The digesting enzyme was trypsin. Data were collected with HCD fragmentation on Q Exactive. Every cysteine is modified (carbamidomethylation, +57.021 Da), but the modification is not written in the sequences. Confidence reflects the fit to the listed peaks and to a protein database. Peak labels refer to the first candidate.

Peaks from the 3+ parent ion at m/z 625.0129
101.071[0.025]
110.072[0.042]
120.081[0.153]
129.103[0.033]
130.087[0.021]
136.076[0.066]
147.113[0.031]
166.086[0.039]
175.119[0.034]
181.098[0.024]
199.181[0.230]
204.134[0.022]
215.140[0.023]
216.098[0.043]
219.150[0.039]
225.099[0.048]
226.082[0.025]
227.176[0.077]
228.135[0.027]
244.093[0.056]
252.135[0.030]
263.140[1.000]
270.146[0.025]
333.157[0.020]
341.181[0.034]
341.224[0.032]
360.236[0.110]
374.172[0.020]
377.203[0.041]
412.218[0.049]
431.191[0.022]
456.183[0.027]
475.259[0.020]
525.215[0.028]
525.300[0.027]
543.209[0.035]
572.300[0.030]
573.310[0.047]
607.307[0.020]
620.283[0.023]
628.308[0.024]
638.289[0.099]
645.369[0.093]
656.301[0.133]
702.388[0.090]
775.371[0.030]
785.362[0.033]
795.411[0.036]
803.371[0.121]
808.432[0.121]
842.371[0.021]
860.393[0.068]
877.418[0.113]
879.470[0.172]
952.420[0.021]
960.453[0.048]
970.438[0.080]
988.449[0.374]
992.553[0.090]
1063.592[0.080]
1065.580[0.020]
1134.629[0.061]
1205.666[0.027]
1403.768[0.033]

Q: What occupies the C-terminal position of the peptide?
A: Arginine, R.

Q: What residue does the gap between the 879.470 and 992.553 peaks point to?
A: Taking the difference yields 113.083, in agreement with leucine or isoleucine (L/I), residue mass 113.084.

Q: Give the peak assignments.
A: Y immonium = 136.076; y1 = 175.119; a2 = 199.181; b2 = 227.176; PTA-H2O internal = 252.135; PTA internal = 270.146; PTAA internal = 341.181; y3 = 360.236; PTAAA internal = 412.218; y4 = 475.259; y6 = 645.369; y14 2+ = 702.388; y7 = 808.432; y8 = 879.470; y9 = 992.553; y10 = 1063.592; y11 = 1134.629; y12 = 1205.666; y14 = 1403.768

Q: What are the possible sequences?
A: IINEPTAAAIAYGLDKGR [near certain, 99%]

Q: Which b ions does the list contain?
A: b2.

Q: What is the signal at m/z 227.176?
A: The peak at m/z 227.176 is assigned to b2, which represents the first 2 residues (II), charge 1+.

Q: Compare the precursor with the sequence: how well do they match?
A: Error in ppm: +3.4 (calculated m/z 625.0108).

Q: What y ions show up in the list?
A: y1, y3, y4, y6, y7, y8, y9, y10, y11, y12 and y14.